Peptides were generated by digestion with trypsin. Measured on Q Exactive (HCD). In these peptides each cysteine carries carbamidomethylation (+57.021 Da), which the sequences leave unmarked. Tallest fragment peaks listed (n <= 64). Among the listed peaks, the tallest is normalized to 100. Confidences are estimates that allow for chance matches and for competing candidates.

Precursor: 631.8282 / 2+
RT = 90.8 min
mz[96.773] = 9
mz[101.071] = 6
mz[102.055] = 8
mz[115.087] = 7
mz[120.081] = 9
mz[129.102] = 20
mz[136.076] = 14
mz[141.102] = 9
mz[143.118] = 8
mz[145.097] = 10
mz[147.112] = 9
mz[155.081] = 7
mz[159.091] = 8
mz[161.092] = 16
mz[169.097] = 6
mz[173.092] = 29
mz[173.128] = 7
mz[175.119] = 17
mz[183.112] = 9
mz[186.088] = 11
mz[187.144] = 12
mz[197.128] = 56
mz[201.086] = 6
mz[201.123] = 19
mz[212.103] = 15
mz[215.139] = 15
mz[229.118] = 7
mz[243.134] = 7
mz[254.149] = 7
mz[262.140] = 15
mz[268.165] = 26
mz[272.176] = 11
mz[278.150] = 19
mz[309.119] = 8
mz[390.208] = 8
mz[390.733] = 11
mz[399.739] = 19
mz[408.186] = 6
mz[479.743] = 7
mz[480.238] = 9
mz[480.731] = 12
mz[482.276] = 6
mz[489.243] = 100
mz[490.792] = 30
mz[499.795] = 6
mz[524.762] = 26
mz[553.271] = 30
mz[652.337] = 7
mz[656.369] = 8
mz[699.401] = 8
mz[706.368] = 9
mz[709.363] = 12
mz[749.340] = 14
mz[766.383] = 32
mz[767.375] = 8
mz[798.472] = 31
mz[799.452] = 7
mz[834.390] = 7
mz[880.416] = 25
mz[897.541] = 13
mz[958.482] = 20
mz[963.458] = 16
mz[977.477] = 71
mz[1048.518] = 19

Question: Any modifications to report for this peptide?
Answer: No modification to report.

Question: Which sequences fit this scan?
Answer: LTAPNGGVYTNR (prob. 0.99)

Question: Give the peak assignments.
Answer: 489.24 [y9(2+)]; 977.48 [y9]; 197.13 [b2-18]; 766.38 [y7]; 553.27 [y4]; 173.09 [internal TA]; 524.76 [y10(2+)]; 268.17 [b3-18]; 880.42 [y8]; 1048.52 [y10]; 175.12 [y1]; 215.14 [b2]; 212.10 [internal PN]; 136.08 [immonium Y]; 187.14 [a2]; 480.73 [y9-17(2+)]; 709.36 [y6]; 145.10 [internal TA-28]; 141.10 [internal AP-28]; 480.24 [b5-17]; 390.21 [y3]; 155.08 [internal TA-18]; 652.34 [y5]; 169.10 [internal AP]

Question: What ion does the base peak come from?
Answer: The signal at m/z 489.243 is annotated y9(2+): the last 9 residues (PNGGVYTNR), charge 2+.

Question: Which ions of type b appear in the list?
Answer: b2.

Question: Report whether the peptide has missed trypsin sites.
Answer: The peptide contains none.